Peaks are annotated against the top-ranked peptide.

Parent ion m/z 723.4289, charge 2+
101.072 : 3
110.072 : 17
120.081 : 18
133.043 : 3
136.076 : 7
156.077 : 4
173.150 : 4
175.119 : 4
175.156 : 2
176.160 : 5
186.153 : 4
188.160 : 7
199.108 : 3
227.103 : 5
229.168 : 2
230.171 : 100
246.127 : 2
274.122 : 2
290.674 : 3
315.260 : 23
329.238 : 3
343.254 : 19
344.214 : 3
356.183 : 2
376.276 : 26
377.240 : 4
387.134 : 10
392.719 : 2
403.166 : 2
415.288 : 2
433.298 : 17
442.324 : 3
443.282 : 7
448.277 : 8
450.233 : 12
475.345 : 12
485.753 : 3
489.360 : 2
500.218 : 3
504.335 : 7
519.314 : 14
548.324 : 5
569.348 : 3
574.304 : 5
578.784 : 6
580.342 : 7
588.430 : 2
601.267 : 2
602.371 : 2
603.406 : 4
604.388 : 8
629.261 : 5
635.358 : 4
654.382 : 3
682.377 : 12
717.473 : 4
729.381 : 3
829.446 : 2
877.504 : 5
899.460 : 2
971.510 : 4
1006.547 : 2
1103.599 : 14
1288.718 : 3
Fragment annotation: 376.276 y1, 475.345 y2, 604.388 y3, 717.473 y4, 877.504 y5, 1006.547 y6, 1103.599 y7, 343.254 b1, 569.348 b3, 729.381 b4, 971.510 b6, 315.260 a1, 387.134 internal-PEC[+57.0215], 403.166 internal-EC[+57.0215]L, 500.218 internal-PEC[+57.0215]L, 629.261 internal-PEC[+57.0215]LE, 133.043 imm. C(cam), 230.171 intact tag
Assignment: [+229.1629]-LPEC[+57.0215]LEVK[+229.1629] 0.99
Elemental formula: C59[13C]8H114N12[15N]2O18S
Error: +4.6 ppm
Share of listed intensity explained: 50%
Neutral mass: 1444.843 Da
Likely also present: [+229.1629]-NVHFGDAADYTFVAGK[+229.1629], charge 3, m/z 724.05; its peaks: 433.298 y2, 443.282 b2, 504.335 y3, 580.342 b3, 603.406 y4, 899.460 b6

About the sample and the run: The sample analysed here came from Mus musculus. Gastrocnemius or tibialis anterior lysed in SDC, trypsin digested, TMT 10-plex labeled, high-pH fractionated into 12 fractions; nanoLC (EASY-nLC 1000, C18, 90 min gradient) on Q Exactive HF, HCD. Sample conditions: material: skeletal muscle. Protease used: trypsin. Note that the instrument was Q Exactive HF.